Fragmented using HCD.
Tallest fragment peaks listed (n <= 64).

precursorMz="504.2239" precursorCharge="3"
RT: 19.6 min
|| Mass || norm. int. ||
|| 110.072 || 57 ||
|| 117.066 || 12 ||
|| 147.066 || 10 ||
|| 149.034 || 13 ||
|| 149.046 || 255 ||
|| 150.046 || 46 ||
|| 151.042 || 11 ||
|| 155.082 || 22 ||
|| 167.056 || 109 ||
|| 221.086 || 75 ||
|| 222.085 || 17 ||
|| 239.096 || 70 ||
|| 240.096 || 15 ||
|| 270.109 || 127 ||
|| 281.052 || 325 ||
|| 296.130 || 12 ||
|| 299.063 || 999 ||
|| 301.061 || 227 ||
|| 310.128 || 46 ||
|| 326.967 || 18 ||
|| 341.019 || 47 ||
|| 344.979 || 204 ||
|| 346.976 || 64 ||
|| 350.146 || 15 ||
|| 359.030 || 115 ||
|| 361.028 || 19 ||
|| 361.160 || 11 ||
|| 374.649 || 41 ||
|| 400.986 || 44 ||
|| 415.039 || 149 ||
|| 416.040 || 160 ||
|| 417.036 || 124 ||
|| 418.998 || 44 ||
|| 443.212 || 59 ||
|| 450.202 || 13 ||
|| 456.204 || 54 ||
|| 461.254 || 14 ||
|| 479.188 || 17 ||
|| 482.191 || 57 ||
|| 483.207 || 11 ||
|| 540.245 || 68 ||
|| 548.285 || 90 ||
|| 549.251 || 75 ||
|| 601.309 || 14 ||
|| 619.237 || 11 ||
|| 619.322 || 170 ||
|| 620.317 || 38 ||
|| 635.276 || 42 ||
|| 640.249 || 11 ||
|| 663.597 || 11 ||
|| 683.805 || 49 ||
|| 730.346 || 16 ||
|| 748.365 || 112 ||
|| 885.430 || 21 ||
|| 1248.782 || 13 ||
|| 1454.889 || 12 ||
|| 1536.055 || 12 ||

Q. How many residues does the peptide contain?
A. The peptide is 15 residues long.

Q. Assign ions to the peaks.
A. 110.072: imm H, 117.066: a2, 443.212: y8 2+, 456.204: y13 3+, 461.254: y4, 482.191: b10 2+, 540.245: y10-H2O 2+, 548.285: y5, 549.251: y10 2+, 601.309: y6-H2O, 619.322: y6, 635.276: y12 2+, 683.805: y13 2+, 730.346: y7-H2O, 748.365: y7, 885.430: y8

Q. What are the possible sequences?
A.
  GSPGDPDHEASTQGR (secure)